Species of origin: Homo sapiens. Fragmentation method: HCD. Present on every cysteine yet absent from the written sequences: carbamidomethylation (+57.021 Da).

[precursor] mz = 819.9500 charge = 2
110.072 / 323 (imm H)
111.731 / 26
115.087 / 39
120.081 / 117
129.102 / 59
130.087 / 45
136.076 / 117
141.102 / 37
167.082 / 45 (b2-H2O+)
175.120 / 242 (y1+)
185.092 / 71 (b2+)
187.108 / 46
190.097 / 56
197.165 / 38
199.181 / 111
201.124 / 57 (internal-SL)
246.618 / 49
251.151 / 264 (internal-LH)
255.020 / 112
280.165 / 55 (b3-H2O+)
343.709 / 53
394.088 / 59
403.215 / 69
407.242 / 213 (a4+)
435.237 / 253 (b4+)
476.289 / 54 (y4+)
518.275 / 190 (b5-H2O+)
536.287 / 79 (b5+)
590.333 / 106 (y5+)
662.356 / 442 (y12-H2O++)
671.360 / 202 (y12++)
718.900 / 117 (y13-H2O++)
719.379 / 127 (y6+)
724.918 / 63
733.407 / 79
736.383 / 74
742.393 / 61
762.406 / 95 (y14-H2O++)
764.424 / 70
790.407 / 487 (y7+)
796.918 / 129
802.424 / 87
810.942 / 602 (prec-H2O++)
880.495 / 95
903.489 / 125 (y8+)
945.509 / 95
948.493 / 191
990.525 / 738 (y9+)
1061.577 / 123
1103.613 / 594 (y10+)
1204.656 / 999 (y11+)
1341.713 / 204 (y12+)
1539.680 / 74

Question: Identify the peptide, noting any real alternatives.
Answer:
* PSLHTLSLAENSLTR | very high, 99%

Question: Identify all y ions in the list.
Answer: y1, y4, y5, y6, y7, y8, y9, y10, y11 and y12.